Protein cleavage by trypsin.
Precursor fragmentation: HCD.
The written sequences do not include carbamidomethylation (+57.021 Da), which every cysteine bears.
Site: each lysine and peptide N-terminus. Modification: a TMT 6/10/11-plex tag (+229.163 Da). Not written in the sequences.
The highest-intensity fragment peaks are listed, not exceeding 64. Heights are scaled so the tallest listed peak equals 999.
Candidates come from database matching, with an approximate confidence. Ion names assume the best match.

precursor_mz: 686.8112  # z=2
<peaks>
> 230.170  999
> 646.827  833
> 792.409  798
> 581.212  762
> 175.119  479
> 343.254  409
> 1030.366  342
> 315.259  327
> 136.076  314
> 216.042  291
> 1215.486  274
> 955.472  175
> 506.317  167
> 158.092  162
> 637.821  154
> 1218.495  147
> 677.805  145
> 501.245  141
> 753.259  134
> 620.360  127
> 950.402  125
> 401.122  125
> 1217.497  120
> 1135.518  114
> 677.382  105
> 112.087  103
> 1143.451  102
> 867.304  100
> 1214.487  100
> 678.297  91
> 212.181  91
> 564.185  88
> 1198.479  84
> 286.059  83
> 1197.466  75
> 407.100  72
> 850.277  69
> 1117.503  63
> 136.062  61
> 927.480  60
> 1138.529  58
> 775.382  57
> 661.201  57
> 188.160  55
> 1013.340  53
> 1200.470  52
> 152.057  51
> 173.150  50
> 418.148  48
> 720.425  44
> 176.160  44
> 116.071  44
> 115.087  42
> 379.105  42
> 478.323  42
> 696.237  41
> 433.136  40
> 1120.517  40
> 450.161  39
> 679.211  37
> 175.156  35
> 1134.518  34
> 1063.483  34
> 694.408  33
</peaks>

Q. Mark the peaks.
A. 175.119 y1 +R | 418.148 y2 +Y[Phospho] | 581.212 y3 +Y | 696.237 y4 +D | 753.259 y5 +G | 867.304 y6 +N | 1030.366 y7 +Y | 343.254 b1 +I | 506.317 b2 +Y | 620.360 b3 +N | 677.382 b4 +G | 792.409 b5 +D | 955.472 b6 +Y | 158.092 y1-NH3 | 401.122 y2-NH3 | 564.185 y3-NH3 | 679.211 y4-NH3 | 850.277 y6-NH3 | 1013.340 y7-NH3 | 775.382 b5-NH3 | 315.259 a1 | 478.323 a2 | 927.480 a6 | 637.821 p-H3PO4²⁺ | 677.805 p-H2O²⁺ | 678.297 p-NH3²⁺ | 379.105 internal YY[Phospho]-CO | 407.100 internal YY[Phospho] | 450.161 internal YNGD | 112.087 imm R-NH3 | 136.076 imm Y | 216.042 imm Y(ph) | 230.170 cleaved tag

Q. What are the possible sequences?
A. IYNGDYY[Phospho]R
Reliability: 0.99

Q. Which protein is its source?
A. Tyrosine-protein kinase receptor UFO (AXL, P30530), residues 697 to 704.

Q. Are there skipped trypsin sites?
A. No.

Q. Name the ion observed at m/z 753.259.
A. At m/z 753.259 the ion is y5, which denotes the last 5 residues (GDYYR), charge 1+.

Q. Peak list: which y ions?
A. y1, y2, y3, y4, y5, y6 and y7.